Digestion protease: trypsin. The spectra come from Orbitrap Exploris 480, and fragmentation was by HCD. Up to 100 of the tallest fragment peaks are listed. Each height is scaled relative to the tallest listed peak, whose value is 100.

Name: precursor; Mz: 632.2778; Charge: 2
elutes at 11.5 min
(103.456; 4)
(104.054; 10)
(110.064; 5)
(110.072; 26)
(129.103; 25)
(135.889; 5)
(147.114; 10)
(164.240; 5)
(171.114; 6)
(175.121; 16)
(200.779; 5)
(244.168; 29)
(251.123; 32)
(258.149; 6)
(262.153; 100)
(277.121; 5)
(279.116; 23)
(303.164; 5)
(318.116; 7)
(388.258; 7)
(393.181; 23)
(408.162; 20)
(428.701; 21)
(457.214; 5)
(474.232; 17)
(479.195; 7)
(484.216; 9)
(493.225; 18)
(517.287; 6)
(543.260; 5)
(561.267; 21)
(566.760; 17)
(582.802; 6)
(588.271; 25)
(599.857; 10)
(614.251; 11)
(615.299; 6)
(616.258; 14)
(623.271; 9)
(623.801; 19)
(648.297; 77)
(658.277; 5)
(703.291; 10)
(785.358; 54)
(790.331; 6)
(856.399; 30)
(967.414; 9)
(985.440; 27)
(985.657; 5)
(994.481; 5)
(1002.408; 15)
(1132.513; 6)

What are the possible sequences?
MFEAHSSPDSR
Confidence in the match: confident

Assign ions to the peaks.
104.054 -> imm. M, 110.072 -> imm. H, 175.121 -> y1, 251.123 -> a2, 262.153 -> y2, 277.121 -> int. FE, 279.116 -> b2, 393.181 -> y7++, 408.162 -> b3, 428.701 -> y8++, 457.214 -> y4-NH3, 474.232 -> y4, 479.195 -> b4, 484.216 -> y9-H2O++, 493.225 -> y9++, 543.260 -> y5-H2O, 561.267 -> y5, 566.760 -> y10++, 616.258 -> b5, 623.271 -> precursor-H2O++, 648.297 -> y6, 703.291 -> b6, 785.358 -> y7, 790.331 -> b7, 856.399 -> y8, 967.414 -> y9-H2O, 985.440 -> y9, 1002.408 -> b9, 1132.513 -> y10

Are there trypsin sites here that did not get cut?
No missed sites.

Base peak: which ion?
m/z 262.153 = y2; the last 2 residues (SR), charge 1+.

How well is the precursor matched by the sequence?
Theoretical m/z = 632.2748, thus error = +4.8 ppm.